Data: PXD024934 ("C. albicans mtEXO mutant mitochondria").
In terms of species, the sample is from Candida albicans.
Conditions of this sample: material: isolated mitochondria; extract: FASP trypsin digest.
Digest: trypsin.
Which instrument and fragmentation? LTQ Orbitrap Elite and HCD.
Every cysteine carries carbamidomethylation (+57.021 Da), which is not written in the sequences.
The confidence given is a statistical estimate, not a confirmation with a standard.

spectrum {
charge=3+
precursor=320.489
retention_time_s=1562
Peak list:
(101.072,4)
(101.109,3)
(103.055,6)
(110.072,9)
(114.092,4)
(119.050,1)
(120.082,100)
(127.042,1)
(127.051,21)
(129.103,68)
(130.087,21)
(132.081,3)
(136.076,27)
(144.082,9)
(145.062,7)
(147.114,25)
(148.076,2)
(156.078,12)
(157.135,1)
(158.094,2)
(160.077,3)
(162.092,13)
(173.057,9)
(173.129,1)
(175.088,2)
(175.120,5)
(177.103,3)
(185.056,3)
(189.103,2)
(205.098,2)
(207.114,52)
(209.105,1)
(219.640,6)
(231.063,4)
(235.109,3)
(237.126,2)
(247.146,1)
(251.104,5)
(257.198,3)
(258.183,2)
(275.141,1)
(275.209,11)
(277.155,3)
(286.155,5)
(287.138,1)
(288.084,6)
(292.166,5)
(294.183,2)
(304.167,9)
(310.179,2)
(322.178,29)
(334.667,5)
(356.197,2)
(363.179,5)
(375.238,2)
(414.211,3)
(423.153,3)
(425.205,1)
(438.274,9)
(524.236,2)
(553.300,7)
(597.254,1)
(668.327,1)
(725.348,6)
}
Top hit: SFGDDYKK
Conf.: secure, 99%
Next best: -
Formula: C43H62N10O15 | Bond coverage: 6 of 7 | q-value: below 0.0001 | Protein: very-long-chain enoyl-CoA reductase (TSC13, A0A1D8PCD8) | Position in protein: 294-301
Peak labels: {"y1": 147.114, "y2": 275.209, "y3": 438.274, "y3^2": 219.640, "y4": 553.300, "y4^2": 277.155, "y5": 668.327, "y5^2": 334.667, "y6": 725.348, "y6^2": 363.179, "b2": 235.109, "y1-18": 129.103, "y1-17": 130.087, "y2-18": 257.198, "y2-17": 258.183, "a2": 207.114, "internal GD-28": 145.062, "internal GD": 173.057, "internal FG-28": 177.103, "internal FG": 205.098, "internal DD": 231.063, "internal GDD": 288.084, "internal YK": 292.166, "Imm-K": 101.109, "Imm-F": 120.082, "Imm-Y": 136.076}